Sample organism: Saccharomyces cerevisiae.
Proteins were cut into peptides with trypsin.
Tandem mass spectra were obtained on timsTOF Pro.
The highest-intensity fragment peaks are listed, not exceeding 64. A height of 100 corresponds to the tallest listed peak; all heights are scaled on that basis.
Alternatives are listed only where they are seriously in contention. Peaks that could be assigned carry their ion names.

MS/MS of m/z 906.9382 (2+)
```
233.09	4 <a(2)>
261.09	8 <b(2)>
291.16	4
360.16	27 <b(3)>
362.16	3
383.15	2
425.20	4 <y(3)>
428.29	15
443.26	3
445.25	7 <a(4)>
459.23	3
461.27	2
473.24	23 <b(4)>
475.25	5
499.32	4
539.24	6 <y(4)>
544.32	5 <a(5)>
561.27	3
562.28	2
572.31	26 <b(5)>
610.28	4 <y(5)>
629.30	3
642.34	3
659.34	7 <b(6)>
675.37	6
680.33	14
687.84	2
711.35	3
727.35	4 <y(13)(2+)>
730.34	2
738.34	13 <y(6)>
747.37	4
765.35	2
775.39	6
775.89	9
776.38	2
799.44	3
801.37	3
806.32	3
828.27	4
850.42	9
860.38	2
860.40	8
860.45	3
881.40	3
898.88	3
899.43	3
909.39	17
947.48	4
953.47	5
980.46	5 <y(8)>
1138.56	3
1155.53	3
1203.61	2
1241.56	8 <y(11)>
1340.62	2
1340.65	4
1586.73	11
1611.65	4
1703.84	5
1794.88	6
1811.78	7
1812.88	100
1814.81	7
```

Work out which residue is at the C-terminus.
K, lysine.

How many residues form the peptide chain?
Length: 16 residues.

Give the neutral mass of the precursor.
1811.862 Da = 2 × (m/z − 1.00728).

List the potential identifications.
MEVLVSSSEIQANYDK
Estimated confidence: 99%
Competing matches: none